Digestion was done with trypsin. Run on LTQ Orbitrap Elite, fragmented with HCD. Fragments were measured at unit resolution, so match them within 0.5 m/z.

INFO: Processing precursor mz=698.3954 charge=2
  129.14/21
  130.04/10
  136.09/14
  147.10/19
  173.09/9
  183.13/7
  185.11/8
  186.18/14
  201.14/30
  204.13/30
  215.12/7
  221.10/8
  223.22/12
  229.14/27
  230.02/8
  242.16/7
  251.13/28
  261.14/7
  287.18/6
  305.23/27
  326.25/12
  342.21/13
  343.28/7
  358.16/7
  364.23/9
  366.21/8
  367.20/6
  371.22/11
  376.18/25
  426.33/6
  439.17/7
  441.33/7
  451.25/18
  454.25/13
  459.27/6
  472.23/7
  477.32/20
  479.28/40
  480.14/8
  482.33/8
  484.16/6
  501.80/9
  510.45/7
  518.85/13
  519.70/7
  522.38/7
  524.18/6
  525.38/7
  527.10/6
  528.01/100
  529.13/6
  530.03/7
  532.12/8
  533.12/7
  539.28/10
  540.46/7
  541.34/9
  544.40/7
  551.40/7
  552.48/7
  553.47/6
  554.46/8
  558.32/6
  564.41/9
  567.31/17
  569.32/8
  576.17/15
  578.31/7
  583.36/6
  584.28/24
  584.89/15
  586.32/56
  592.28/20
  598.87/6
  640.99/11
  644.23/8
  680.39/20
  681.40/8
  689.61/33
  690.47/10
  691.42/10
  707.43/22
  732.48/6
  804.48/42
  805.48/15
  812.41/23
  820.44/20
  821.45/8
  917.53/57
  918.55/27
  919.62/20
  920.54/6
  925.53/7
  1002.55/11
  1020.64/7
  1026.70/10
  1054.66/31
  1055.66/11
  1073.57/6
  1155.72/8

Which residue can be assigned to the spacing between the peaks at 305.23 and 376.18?
The spacing comes out at 70.95. That corresponds to alanine (A), residue mass 71.04.

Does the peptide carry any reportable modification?
Modifications to report: none.

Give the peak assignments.
129.14: y1-H2O | 147.10: y1 | 186.18: y2-H2O | 201.14: a2 | 204.13: y2 | 229.14: b2 | 287.18: y3-H2O | 305.23: y3 | 342.21: b3 | 358.16: y4-H2O | 376.18: y4 | 451.25: a4 | 477.32: y5 | 479.28: b4 | 480.14: b4 isotope | 528.01: y10++ | 558.32: y6-H2O | 564.41: a5 | 584.28: y11++ | 592.28: b5 | 640.99: y12++ | 689.61: prec-H2O++ | 707.43: b6 | 804.48: y8 | 805.48: y8 isotope | 820.44: b7 | 821.45: b7 isotope | 917.53: y9 | 918.55: y9 isotope | 1002.55: b9-H2O | 1020.64: b9 | 1054.66: y10 | 1055.66: y10 isotope | 1073.57: b10-H2O

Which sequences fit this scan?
{"DLLHLDLVTATGK": "99%"}

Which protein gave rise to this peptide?
Dihydroxy-acid dehydratase (ilvD, B8I5A9, Ruminiclostridium cellulolyticum), residues 331 to 343.

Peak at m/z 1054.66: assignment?
The peak at m/z 1054.66 is the ion y10, which here means the last 10 residues (HLDLVTATGK), charge 1+.